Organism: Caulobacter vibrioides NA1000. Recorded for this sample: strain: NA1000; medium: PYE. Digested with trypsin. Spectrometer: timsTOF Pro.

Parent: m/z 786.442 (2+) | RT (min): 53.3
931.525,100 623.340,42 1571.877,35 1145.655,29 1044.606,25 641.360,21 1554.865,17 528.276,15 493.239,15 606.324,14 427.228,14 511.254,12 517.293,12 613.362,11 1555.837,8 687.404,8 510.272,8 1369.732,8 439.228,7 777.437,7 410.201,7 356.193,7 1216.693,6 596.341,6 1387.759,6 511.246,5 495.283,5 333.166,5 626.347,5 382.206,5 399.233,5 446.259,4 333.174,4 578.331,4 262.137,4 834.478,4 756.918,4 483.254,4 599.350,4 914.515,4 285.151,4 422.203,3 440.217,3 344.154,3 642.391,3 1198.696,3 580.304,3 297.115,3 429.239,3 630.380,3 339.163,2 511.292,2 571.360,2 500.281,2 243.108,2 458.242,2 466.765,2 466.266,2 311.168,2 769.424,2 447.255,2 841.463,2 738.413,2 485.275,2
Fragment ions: 262.14 = y2, 333.17 = y3, 446.26 = y4, 517.29 = y5, 630.38 = y6, 687.40 = y7, 834.48 = y8, 931.53 = y9, 466.27 = y9(2+), 1044.61 = y10, 1145.66 = y11, 1216.69 = y12, 1387.76 = y14, 356.19 = b4, 427.23 = b5, 528.28 = b6, 641.36 = b7, 738.41 = b8, 429.24 = y4-17, 613.36 = y6-17, 1369.73 = y14-18, 339.16 = b4-17, 410.20 = b5-17, 510.27 = b6-18, 511.25 = b6-17, 399.23 = a5, 500.28 = a6, 777.44 = p-18(2+), 1571.88 = p, 243.11 = int. GNA, 344.15 = int. GNAT, 599.35 = int. PFGLAL, 466.77 = y9(2+) isotope
Best match: ALGNATLPFGLALADK, 99%
Calculated mass: 1570.8719 Da
Intensity explained: 67%
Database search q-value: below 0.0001
Organism: Caulobacter vibrioides
Measured neutral mass: 1570.869 Da
Peptide ends: one end was not made by the enzyme
Residues the ladder does not order: A1-L2, G3-N4, D15-K16